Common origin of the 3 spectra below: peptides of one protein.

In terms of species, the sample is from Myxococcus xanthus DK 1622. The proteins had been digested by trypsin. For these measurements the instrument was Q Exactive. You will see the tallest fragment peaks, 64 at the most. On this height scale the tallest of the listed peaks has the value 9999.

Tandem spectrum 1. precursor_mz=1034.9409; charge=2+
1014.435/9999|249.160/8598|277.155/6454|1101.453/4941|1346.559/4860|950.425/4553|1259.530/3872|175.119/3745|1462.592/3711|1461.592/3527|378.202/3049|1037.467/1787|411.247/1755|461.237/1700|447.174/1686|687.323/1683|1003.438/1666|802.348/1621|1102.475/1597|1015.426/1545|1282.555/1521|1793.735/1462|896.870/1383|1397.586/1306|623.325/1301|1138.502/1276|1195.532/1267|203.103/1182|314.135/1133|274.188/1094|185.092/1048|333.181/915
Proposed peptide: YITTEDSGTSPDDM[Oxidation]EHVR [0.99]
Annotation:
1014.435/9999 y8|249.160/8598 a2|277.155/6454 b2|1101.453/4941 y9|1346.559/4860 y12|950.425/4553 unassigned|1259.530/3872 y11|175.119/3745 y1|1462.592/3711 y13 M+1|1461.592/3527 y13|378.202/3049 b3|1037.467/1787 y9-CH4SO|411.247/1755 y3|461.237/1700 b4-H2O|447.174/1686 internal TTED|687.323/1683 y5|1003.438/1666 unassigned|802.348/1621 y6|1102.475/1597 unassigned|1015.426/1545 unassigned|1282.555/1521 unassigned|1793.735/1462 unassigned|896.870/1383 y16++|1397.586/1306 y13-CH4SO|623.325/1301 y5-CH4SO|1138.502/1276 unassigned|1195.532/1267 y11-CH4SO|203.103/1182 internal TT|314.135/1133 unassigned|274.188/1094 y2|185.092/1048 internal SP|333.181/915 unassigned

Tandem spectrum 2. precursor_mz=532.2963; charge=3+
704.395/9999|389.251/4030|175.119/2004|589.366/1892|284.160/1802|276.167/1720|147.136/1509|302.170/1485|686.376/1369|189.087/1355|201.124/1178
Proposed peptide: TSLIFDTIDTVLTR [0.99]
Annotation:
704.395/9999 y6|389.251/4030 y3|175.119/2004 y1|589.366/1892 y5|284.160/1802 b3-H2O|276.167/1720 y2|147.136/1509 unassigned|302.170/1485 b3|686.376/1369 unassigned|189.087/1355 b2|201.124/1178 internal SL

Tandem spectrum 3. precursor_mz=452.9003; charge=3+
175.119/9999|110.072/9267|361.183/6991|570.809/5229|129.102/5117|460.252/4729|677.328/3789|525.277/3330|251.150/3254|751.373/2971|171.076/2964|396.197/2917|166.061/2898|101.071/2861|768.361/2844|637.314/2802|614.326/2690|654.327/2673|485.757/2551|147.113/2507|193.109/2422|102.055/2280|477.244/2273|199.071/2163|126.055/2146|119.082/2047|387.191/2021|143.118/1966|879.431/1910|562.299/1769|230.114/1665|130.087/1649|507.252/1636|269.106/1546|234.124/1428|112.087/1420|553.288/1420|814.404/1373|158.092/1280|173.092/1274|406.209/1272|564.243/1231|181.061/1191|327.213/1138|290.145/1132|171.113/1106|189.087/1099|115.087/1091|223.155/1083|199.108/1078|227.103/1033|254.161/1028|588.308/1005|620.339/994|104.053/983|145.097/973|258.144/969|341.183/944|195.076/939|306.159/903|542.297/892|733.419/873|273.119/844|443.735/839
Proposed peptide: ESGLRPEQVADR [0.99]
Annotation:
175.119/9999 y1|110.072/9267 unassigned|361.183/6991 y3|570.809/5229 y10++|129.102/5117 unassigned|460.252/4729 y4|677.328/3789 unassigned|525.277/3330 b5-H2O|251.150/3254 unassigned|751.373/2971 b7-H2O|171.076/2964 unassigned|396.197/2917 unassigned|166.061/2898 unassigned|101.071/2861 Imm-Q|768.361/2844 unassigned|637.314/2802 unassigned|614.326/2690 y11++|654.327/2673 unassigned|485.757/2551 y8++|147.113/2507 unassigned|193.109/2422 unassigned|102.055/2280 a1|477.244/2273 y8-NH3++|199.071/2163 b2-H2O|126.055/2146 unassigned|119.082/2047 unassigned|387.191/2021 b4|143.118/1966 internal GL-CO|879.431/1910 b8-H2O|562.299/1769 y10-NH3++|230.114/1665 unassigned|130.087/1649 unassigned|507.252/1636 unassigned|269.106/1546 unassigned|234.124/1428 unassigned|112.087/1420 Imm-R-NH3|553.288/1420 unassigned|814.404/1373 y7|158.092/1280 y1-NH3|173.092/1274 unassigned|406.209/1272 unassigned|564.243/1231 unassigned|181.061/1191 unassigned|327.213/1138 internal GLR|290.145/1132 y2|171.113/1106 internal GL|189.087/1099 a2|115.087/1091 unassigned|223.155/1083 unassigned|199.108/1078 internal PE-CO|227.103/1033 internal PE|254.161/1028 internal RP|588.308/1005 y5|620.339/994 unassigned|104.053/983 unassigned|145.097/973 unassigned|258.144/969 internal SGL|341.183/944 unassigned|195.076/939 unassigned|306.159/903 unassigned|542.297/892 y9++|733.419/873 unassigned|273.119/844 y2-NH3|443.735/839 unassigned

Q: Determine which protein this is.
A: Glu/Leu/Phe/Val dehydrogenase family protein (MXAN_1074, Q1DDD9).

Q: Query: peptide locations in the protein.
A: YITTEDSGTSPDDMEHVR (111-128), TSLIFDTIDTVLTR (308-321), ESGLRPEQVADR (324-335).

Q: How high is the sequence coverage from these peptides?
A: 44 of 343 amino acid residues (13%).